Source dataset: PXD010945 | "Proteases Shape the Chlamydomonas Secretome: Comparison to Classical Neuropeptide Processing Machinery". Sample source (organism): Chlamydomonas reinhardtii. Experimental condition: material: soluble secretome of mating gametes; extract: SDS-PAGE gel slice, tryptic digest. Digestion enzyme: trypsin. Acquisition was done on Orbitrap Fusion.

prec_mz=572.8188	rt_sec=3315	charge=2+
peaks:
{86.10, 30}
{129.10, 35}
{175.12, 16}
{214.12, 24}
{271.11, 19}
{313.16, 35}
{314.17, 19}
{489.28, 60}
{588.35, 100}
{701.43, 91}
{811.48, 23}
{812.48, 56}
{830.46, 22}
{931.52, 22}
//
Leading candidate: VNTEIVSVQR
Confidence in the match: 0.99
PTMs: none | Calculated mass: 1143.6248 Da | Cleavages seen: 6 of 9 | Order taken from the database: V1-N2, S7-Q9
Labelled peaks: immonium L/I 86.10, y1 175.12, b2 214.12, y4 489.28, y5 588.35, y6 701.43, y7 830.46, y8 931.52